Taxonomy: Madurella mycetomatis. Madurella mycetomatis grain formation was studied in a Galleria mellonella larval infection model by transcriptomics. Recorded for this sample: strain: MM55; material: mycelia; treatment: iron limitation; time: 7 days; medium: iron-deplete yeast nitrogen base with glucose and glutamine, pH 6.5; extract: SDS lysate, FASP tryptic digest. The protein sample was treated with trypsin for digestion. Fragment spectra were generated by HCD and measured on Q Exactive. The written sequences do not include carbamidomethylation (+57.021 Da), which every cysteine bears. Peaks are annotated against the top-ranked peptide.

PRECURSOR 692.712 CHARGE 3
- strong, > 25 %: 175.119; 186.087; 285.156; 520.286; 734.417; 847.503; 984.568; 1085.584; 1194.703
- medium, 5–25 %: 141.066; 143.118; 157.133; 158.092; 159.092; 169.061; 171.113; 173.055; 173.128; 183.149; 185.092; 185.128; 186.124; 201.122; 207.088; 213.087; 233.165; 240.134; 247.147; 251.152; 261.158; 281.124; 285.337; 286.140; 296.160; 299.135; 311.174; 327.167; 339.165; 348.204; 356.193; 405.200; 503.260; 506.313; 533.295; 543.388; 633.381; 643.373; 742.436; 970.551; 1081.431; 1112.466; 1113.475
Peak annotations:
186.09 → b2
734.42 → y6
984.57 → y8
285.16 → b3
847.50 → y7
1194.70 → y10
175.12 → y1
520.29 → y4
503.26 → y4-17
169.06 → b2-17
185.13 → int(AL)
171.11 → int(VA)
281.12 → int(PSN-18)
185.09 → int(PS)
633.38 → y5
339.17 → b4-17
299.14 → int(PSN)
143.12 → int(VA-28)
348.20 → int(PLH)
213.09 → int(DP)
251.15 → int(LH)
356.19 → b4
158.09 → a2
157.13 → int(AL-28)
Best candidate: ANVALDPSNPLHITLPTFR, 99%
Mods: none | Formula: C94H150N26O27 | Calculated mass: 2075.1164 Da | Intensity explained: 64% | Bonds covered: 10 of 18 | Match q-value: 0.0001 | Protein: GTPase-activating protein GYP2 (MMYC01_208366, A0A175VUD5) | Species: Madurella mycetomatis | Order taken from the database: A1-N2, L5-N9, P10-L11, P16-F18